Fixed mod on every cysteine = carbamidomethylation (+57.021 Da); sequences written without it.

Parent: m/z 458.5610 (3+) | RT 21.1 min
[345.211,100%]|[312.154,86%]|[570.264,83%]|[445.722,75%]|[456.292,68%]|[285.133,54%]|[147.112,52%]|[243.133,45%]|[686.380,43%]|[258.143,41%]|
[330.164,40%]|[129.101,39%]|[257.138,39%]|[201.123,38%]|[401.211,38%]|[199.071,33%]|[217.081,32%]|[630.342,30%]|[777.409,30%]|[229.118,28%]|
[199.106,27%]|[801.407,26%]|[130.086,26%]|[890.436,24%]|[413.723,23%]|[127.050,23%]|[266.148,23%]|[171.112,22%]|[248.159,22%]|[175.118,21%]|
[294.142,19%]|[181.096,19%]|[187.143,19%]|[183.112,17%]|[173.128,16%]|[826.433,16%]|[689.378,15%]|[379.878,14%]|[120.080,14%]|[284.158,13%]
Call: GDPTIPM[Oxidation]DDIKR
Confidence in the match: 0.60
Fragment matches: {"y(1)": 175.12, "y(10)+++": 401.21, "y(7)-CH4SO++": 413.72, "y(7)++": 445.72, "y(7)": 890.44}

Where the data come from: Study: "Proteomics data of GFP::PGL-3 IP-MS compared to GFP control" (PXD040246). The material is from Caenorhabditis elegans. Sample details: material: embryos; treatment: heat stress (26 °C); extract: GFP-Trap immunoprecipitation. Cleavage enzyme: trypsin. Data were collected with HCD fragmentation on Orbitrap Exploris 480.